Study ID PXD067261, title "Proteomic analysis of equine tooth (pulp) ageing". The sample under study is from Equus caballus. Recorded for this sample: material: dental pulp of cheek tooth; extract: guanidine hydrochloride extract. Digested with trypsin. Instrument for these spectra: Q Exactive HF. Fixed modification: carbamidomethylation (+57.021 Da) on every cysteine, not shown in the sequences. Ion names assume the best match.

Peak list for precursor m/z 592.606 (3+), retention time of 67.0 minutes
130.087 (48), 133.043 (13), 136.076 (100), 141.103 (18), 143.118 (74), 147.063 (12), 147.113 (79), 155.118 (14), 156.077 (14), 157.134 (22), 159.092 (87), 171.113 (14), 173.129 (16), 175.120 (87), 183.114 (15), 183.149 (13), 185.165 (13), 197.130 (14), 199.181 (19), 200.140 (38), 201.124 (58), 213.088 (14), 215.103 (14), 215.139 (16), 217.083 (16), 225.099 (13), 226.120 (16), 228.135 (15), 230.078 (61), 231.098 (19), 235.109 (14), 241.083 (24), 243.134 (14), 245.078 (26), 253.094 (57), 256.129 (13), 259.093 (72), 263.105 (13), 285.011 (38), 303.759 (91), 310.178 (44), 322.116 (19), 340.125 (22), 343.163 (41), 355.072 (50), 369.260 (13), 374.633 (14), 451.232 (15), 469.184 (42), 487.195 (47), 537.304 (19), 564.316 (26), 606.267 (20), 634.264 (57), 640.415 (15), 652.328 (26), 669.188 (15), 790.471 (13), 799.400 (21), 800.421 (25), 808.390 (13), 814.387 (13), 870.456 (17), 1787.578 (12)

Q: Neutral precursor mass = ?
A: 1774.796 Da, where the mass equals 3 times (m/z − 1.00728).

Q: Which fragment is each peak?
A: 130.09 y1-NH3; 136.08 imm(Y); 147.11 y1; 225.10 a2; 253.09 b2; 310.18 y2; 322.12 b3-H2O; 340.13 b3; 343.16 internal DNL; 469.18 b4-H2O; 487.20 b4; 537.30 y4; 606.27 a5; 634.26 b5; 652.33 y5; 799.40 y6

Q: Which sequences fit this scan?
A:
1. DHSFFVDEFDNLYK (high)